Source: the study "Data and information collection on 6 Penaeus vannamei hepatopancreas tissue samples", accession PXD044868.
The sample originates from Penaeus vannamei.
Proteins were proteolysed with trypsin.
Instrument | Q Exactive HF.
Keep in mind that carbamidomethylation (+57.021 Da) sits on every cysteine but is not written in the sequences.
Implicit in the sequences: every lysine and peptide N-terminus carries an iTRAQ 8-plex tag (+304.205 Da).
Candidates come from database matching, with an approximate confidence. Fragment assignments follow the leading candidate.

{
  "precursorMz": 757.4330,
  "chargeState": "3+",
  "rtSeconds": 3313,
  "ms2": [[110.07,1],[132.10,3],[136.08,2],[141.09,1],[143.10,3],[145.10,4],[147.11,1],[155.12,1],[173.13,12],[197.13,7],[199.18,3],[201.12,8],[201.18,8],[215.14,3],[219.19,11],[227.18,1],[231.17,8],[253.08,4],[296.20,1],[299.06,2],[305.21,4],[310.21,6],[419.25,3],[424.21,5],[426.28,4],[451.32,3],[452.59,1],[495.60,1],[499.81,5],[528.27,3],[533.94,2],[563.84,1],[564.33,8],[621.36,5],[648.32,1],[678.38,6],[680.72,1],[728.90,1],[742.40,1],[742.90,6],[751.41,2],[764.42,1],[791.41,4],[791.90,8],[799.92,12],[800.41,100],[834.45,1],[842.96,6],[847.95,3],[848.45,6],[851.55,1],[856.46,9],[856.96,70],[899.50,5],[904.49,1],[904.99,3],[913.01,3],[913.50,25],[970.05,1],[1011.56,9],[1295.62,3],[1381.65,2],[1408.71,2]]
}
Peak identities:
y(1) 132.10
int. TV-CO 173.13
int. LT-H2O 197.13
int. LL-CO 199.18
int. TV 201.12
int. LT 215.14
int. LL 227.18
y(2) 231.17
b(1) 419.25
b(2) 2+ 426.28
b(3) 2+ 499.81
b(4) 2+ 564.33
b(5) 2+ 621.36
b(6) 2+ 678.38
b(7) 2+ 742.90
b(8)-H2O 2+ 791.41
b(8)-NH3 2+ 791.90
b(8) 2+ 800.41
b(9)-H2O 2+ 847.95
b(9)-NH3 2+ 848.45
b(2) 851.55
b(9) 2+ 856.96
b(10)-H2O 2+ 904.49
b(10)-NH3 2+ 904.99
b(10) 2+ 913.50
b(11) 2+ 970.05
y(9)-H2O 1011.56
What it could be: {"NKFENNEDLLLTVL": 0.99}
PTMs: only the fixed ones
Monoisotopic mass: 2269.2779 Da
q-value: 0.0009
From protein: Eukaryotic translation initiation factor 5A (C7M84_016357, M9WSX9)
Species: Penaeus vannamei
Residues the ladder does not order: none